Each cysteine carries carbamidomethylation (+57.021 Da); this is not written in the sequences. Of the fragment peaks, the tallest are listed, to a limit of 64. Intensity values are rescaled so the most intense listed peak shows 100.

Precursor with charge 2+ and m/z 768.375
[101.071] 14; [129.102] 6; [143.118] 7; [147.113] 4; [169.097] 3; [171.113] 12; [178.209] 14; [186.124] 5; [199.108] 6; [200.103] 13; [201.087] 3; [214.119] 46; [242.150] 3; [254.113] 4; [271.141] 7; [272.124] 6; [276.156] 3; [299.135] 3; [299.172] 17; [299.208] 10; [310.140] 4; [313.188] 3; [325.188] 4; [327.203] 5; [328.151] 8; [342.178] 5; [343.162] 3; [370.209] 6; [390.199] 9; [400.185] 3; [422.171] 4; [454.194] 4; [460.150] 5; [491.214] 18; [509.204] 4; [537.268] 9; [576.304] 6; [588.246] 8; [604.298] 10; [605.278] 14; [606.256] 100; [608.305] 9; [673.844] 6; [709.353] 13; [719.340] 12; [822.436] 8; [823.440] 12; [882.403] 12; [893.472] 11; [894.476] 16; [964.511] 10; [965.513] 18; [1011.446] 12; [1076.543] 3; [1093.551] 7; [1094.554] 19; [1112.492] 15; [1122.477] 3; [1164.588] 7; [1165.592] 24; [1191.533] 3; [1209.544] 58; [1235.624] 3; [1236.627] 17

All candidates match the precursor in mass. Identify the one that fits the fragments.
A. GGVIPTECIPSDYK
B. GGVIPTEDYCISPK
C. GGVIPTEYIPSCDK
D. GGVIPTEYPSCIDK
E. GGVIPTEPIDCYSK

Best fit: C
Match counts for b and y ions: 8 for A, 9 for B, 12 for C, 9 for D and 8 for E.

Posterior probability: 99%
Peak assignments:
606.256 y5
1209.544 y10
214.119 b3
491.214 internal PTEY
1112.492 y9
605.278 y10^2
171.113 internal PT-CO
719.340 y6
882.403 y7
1011.446 y8
604.298 internal PTEYI
299.208 a4
328.151 internal PTE
588.246 y5-H2O
129.102 y1-H2O
199.108 internal PT
460.150 internal PSCD
186.124 a3
327.203 b4
147.113 y1
422.171 y3
310.140 internal PTE-H2O
509.204 y4
1191.533 y10-H2O